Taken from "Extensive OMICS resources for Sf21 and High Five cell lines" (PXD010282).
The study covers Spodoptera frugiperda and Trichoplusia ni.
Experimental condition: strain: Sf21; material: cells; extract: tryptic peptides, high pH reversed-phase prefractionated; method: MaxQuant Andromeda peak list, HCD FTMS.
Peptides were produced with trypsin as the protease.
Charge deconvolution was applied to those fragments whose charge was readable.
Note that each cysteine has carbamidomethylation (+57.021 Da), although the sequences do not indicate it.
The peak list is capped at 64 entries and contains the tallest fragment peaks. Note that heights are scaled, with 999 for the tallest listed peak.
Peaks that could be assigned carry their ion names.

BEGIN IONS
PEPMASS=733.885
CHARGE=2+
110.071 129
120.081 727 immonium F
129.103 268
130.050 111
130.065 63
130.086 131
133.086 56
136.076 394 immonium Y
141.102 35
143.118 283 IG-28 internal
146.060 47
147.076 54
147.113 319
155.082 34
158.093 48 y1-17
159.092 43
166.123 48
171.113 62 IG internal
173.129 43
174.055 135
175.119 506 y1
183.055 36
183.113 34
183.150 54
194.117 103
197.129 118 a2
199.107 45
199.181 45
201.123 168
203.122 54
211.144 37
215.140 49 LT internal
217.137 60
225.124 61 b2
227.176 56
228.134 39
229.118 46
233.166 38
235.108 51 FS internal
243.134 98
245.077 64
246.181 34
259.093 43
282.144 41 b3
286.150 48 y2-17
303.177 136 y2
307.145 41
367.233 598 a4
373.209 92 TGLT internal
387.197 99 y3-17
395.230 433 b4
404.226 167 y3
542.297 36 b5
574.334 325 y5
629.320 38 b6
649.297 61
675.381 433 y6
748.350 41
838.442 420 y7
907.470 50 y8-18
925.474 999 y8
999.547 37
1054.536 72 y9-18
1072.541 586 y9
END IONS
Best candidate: [Gln->pyro-Glu]-QIGLFSYTGLTQR
Match probability: 99%
Modifications: cyclisation to pyroglutamate on the N-terminus; Bond coverage: 10 of 12; Neutral mass: 1465.755 Da